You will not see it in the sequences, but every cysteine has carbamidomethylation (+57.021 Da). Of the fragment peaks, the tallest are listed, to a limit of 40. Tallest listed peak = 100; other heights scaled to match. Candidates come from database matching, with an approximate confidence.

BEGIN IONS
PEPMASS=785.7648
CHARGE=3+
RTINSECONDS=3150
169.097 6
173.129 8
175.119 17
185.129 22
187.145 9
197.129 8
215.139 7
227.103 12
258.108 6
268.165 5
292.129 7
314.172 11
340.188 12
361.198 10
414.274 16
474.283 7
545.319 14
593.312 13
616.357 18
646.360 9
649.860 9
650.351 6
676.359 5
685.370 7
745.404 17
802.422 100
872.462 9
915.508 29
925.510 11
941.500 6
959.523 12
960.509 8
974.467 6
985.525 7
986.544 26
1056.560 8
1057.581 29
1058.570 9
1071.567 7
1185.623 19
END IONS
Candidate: IAEPFKATTPELAALGEAALWR
P(correct): 50%
Other candidates: IAEPFKATTPELAAIGEAALWR, probability 50%
Mass alone cannot separate the I and L versions.
Measured neutral mass: 2354.273 Da
Labelled peaks under the best match: y7 at 802.422; y8 at 915.508; y10 at 1057.581; y9 at 986.544; b2 at 185.129; b11 at 1185.623; y5 at 616.357; y6 at 745.404; y1 at 175.119; y4 at 545.319; b11++ at 593.312; internal PEL at 340.188; internal EP at 227.103; b9 at 959.523; b3 at 314.172; y2 at 361.198; internal PFKATT at 646.360; b12++ at 649.860; b13++ at 685.370; y3 at 474.283; y12++ at 650.351; b19++ at 941.500; internal GEA at 258.108

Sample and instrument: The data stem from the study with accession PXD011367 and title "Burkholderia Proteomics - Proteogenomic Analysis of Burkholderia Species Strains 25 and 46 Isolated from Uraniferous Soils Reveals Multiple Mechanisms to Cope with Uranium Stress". The sample originates from Burkholderia sp. H5.7(2011). Experimental condition: strain: SRS-46; genome: SAMN08567954; material: cells; treatment: untreated (no uranium); dose: 0 µM uranium; time: 1 day; medium: 4 M medium with 0.04% yeast extract. Protease used: trypsin. Acquisition was done on Q Exactive.